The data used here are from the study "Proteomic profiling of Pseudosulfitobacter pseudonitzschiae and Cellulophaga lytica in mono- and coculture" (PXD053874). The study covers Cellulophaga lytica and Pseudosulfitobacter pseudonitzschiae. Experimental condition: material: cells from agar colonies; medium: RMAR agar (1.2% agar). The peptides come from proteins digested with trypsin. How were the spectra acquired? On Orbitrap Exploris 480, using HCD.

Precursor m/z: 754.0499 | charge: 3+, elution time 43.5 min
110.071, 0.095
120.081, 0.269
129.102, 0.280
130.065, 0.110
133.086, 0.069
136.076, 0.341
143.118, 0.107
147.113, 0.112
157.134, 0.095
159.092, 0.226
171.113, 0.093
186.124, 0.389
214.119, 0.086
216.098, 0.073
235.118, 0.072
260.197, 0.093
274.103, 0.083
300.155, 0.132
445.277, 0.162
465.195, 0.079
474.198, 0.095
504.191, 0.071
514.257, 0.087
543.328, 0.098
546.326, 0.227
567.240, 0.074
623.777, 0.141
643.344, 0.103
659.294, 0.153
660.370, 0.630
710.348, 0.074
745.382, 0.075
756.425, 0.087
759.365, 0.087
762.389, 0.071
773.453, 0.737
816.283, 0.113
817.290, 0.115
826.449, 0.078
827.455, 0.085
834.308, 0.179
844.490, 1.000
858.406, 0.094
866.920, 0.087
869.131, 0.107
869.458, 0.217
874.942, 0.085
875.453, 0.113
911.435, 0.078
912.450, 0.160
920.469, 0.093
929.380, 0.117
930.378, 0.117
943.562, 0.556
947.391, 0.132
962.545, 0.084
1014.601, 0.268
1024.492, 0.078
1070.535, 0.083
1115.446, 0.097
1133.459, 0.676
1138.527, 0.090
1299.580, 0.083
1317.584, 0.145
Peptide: SGETEDNTIADLAVALNTGQIK [firm]
Calculated monoisotopic mass: 2259.1230 Da
Explained peaks: 147.113 -> y1, 260.197 -> y2, 445.277 -> y4, 546.326 -> y5, 660.370 -> y6, 773.453 -> y7, 844.490 -> y8, 943.562 -> y9, 1014.601 -> y10, 274.103 -> b3, 504.191 -> b5, 834.308 -> b8, 947.391 -> b9, 1133.459 -> b11, 1317.584 -> b13, 129.102 -> y1-H2O, 643.344 -> y6-NH3, 756.425 -> y7-NH3, 817.290 -> b8-NH3, 929.380 -> b9-H2O, 930.378 -> b9-NH3, 1115.446 -> b11-H2O, 1299.580 -> b13-H2O, 143.118 -> int(AV-CO), 171.113 -> int(AV), 216.098 -> int(NT), 300.155 -> int(IAD)